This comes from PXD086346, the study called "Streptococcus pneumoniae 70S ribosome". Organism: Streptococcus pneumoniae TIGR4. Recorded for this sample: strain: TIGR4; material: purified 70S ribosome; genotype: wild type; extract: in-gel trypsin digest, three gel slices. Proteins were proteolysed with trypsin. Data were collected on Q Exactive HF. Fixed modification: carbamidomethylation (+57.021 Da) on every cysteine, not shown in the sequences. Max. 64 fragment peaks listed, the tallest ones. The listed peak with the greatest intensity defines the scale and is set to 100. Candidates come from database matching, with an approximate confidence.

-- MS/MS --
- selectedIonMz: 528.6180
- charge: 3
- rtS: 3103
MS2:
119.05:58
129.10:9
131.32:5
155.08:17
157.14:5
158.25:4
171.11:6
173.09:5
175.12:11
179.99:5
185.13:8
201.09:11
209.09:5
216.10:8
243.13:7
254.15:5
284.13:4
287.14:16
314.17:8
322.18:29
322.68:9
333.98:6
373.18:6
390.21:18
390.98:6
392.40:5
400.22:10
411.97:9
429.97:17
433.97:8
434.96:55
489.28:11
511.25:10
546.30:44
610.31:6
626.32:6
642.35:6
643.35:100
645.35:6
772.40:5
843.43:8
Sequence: ISQALEVAEPGVTNR
Match probability: 99%
Mods: none; Formula: C67H114N20O24; Mass error: +0.4 ppm; Matched intensity: 58%; Bond coverage: 9 of 14; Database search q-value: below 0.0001; Source protein: Septation ring formation regulator EzrA (ezrA, Q97RK0); Residues: 547-561; Organism: Streptococcus pneumoniae; Measured neutral mass: 1582.832 Da; Stretches of unproven order: I1-A4, L5-E6, T13-N14
Assigned peaks: 155.08 (PG internal); 157.14 (AL-CO internal); 171.11 (VA internal); 173.09 (AE-CO internal); 175.12 (y1); 185.13 (AL internal); 201.09 (AE internal); 243.13 (LE internal); 287.14 (SQA internal); 314.17 (ALE internal); 322.18 (y6²⁺); 373.18 (y3-NH3); 390.21 (y3); 400.22 (b4); 489.28 (y4); 546.30 (y5); 626.32 (y6-NH3); 642.35 (b6); 643.35 (y6); 772.40 (y7); 843.43 (y8)